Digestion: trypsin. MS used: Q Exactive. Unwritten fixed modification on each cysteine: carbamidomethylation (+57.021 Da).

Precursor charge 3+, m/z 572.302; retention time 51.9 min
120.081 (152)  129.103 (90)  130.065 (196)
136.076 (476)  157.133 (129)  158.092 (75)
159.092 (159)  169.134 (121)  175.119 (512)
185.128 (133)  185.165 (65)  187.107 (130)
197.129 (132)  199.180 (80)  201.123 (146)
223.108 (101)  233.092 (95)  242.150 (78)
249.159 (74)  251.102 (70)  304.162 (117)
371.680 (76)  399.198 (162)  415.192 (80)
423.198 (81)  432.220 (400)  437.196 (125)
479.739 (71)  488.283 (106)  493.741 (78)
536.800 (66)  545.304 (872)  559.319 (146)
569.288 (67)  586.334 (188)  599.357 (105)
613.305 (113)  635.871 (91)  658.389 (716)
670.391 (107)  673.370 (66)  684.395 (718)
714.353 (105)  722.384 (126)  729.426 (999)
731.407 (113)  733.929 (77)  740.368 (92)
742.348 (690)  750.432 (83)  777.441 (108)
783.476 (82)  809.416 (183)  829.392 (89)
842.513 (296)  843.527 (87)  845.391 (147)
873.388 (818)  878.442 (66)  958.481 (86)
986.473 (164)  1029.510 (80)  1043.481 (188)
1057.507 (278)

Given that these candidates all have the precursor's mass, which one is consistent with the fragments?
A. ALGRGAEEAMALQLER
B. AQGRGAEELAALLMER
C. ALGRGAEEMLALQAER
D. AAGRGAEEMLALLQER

The answer is D, AAGRGAEEMLALLQER. b and y ions matched in the spectrum: 10 for A, 2 for B, 4 for C and 15 for D.

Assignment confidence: 99%
Assigned peaks:
internal LA-CO	157.133
y1-NH3+	158.092
y1+	175.119
internal LA	185.128
internal LQ	242.150
y2+	304.162
b8++	371.680
y3-NH3+	415.192
y3+	432.220
b9++	437.196
b10++	493.741
y4+	545.304
b7+	613.305
y5+	658.389
a8+	714.353
y6+	729.426
b8+	742.348
y7+	842.513
a9+	845.391
b9+	873.388
a10+	958.481
b10+	986.473
a11+	1029.510
b11+	1057.507